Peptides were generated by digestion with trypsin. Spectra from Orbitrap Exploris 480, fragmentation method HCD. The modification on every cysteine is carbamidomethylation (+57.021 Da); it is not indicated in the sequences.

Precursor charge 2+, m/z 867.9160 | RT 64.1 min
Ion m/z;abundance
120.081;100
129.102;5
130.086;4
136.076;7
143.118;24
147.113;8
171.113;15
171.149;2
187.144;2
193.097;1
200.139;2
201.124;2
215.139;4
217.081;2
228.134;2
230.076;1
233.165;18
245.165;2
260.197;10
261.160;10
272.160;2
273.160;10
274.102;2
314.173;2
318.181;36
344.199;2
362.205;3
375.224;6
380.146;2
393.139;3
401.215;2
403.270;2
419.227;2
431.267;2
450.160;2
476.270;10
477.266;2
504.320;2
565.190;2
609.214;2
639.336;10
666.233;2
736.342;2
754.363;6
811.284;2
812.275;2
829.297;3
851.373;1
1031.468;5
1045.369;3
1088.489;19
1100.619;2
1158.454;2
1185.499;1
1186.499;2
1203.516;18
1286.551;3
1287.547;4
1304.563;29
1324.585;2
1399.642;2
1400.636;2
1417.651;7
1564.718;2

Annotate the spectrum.
y1 +K = 147.113; y2 +L = 260.197; y3 +D = 375.224; y4 +T = 476.270; y5 +Y = 639.336; y6 +D = 754.363; y8 +YN = 1031.468; y9 +G = 1088.489; y10 +D = 1203.516; y11 +T = 1304.563; y12 +L = 1417.651; y13 +F = 1564.718; b2 +GI = 171.113; b3 +F = 318.181; b4 +L = 431.267; y1-H2O = 129.102; y1-NH3 = 130.086; y7-NH3 = 851.373; y10-H2O = 1185.499; y10-NH3 = 1186.499; y11-H2O = 1286.551; y11-NH3 = 1287.547; y12-H2O = 1399.642; a2 = 143.118; a4 = 403.270; int. LT-CO = 187.144; int. LT = 215.139; int. TD = 217.081; int. ND = 230.076; int. IF-CO = 233.165; int. IF = 261.160; int. TDG = 274.102; int. FLT-H2O = 344.199; int. FLT = 362.205; int. DYT = 380.146; int. YND = 393.139; int. DGYN = 450.160; immonium F = 120.081; immonium Y = 136.076; y12-H2O iso1 = 1400.636

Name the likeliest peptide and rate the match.
GIFLTDGYNDYTDLK
ID confidence: near certain

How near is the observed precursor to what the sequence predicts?
Against the calculated m/z of 867.9147, the error is +1.5 ppm.

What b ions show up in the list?
b2, b3 and b4.

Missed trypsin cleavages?
Zero missed sites.